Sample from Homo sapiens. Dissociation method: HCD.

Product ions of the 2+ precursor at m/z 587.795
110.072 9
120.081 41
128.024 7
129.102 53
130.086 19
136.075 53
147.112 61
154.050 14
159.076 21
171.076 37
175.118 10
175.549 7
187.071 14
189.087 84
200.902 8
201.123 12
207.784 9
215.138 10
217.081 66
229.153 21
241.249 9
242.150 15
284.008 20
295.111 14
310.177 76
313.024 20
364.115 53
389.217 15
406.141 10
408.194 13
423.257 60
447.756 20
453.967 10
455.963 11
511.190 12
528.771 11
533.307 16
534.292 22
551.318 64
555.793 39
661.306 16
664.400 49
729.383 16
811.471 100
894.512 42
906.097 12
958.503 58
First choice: SEM[Oxidation]FLQIYK
Estimated confidence: 99%
Lower-ranked matches: none close
Elemental formula: C54H83N11O16S
Theoretical neutral mass: 1173.5740 Da
Matched intensity: 76%
Source protein: Mucin-1 (MUC1, P15941)
Location: 1074-1082
Organism: Homo sapiens
Identified fragments: 120.081 imm. F, 129.102 y_1-H2O, 130.086 y_1-NH3, 136.075 imm. Y, 147.112 y_1, 189.087 a_2, 217.081 b_2, 242.150 internal LQ, 295.111 internal M[Oxidation]F, 310.177 y_2, 364.115 b_3, 389.217 internal FLQ, 408.194 internal M[Oxidation]FL, 423.257 y_3, 511.190 b_4, 533.307 y_4-H2O, 534.292 y_4-NH3, 551.318 y_4, 555.793 prec-CH4SO++, 664.400 y_5, 811.471 y_6, 894.512 y_7-CH4SO, 958.503 y_7